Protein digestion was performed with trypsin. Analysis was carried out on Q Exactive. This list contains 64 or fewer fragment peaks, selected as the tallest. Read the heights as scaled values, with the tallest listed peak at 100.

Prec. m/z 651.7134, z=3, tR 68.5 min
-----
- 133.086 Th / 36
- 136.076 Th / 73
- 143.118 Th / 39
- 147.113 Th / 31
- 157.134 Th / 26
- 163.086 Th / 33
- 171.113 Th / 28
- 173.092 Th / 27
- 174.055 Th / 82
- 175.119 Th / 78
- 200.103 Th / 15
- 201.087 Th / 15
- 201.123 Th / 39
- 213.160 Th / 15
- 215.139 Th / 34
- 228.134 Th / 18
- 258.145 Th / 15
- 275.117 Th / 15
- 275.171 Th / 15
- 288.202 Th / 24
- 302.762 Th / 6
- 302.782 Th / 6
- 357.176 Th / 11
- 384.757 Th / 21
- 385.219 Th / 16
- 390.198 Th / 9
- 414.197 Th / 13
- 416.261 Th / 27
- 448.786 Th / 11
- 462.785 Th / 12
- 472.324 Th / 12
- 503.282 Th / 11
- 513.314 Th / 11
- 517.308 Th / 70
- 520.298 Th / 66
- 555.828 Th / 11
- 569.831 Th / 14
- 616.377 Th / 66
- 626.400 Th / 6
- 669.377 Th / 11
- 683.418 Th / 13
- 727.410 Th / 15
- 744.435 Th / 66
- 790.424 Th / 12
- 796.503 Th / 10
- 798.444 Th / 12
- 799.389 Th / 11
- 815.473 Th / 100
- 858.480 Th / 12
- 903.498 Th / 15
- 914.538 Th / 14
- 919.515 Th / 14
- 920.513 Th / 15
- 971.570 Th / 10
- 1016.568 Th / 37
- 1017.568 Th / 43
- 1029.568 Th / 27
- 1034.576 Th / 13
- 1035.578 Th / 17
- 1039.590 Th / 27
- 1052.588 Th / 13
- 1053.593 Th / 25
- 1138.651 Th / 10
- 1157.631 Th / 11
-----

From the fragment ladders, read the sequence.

The precursor m/z of 651.7134 at charge 3+ translates to a neutral mass of 1952.118 Da.

y series | from C-terminus | start H2O + H+ (19.018):
y1 175.119: +156.101 = R
y2 288.202: +113.083 = L/I
y(n) 416.261: +128.059 = a mass that would fit Q, or A + G
y(n) 517.308: +101.047 = T
y(n) 616.377: +99.069 = V
y(n) 744.435: +128.058 = Q
y(n) 815.473: +71.038 = A
y(n) 914.538: +99.065 = V
y(n) 1029.568: +115.030 = D
y(n) 1157.631: +128.063 = a mass that would fit Q, or A + G
The last y ion falls 795.49 short of MH+, which corresponds to unidentified residues

b fragments, read from the N-terminus, starting with one proton (1.007):
b(n) 385.219: +384.212 = unidentified residues
b(n) 513.314: +128.095 = K
b(n) 626.400: +113.086 = L/I
b(n) 683.418: +57.018 = G
b(n) 796.503: +113.085 = L/I
b(n) 1039.590: +243.087 = a mass that would fit D + Q, or E + N, or G + W
b(n) 1138.651: +99.061 = V

Putting the steps together: [384.212]KLGL[128.063]DVAQVT[128.059]LR. This is not a full sequence. Mass does not tell L from I, so L stands for either.

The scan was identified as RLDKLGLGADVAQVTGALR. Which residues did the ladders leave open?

- RLD: calculated 384.212, observed 384.212
- GA: calculated 128.059, observed 128.063
- GA: calculated 128.059, observed 128.059
Calculated mass 1952.117 Da; observed 1952.118 Da.

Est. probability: 99%
Annotated peaks: y1 (175.119); y2 (288.202); y4 (416.261); y5 (517.308); y6 (616.377); y7 (744.435); y8 (815.473); y9 (914.538); y10 (1029.568); y12 (1157.631); b3 (385.219); b4 (513.314); b5 (626.400); b6 (683.418); b7 (796.503); b9^2 (462.785); b10 (1039.590); b10^2 (520.298); b11 (1138.651); b11^2 (569.831); b13^2 (669.377); y7-NH3 (727.410); y8-NH3 (798.444); LG-CO internal (143.118); LG internal (171.113); AQ internal (200.103); VT internal (201.123); QV internal (228.134); VTG internal (258.145); LGAD internal (357.176); DVAQ internal (414.197)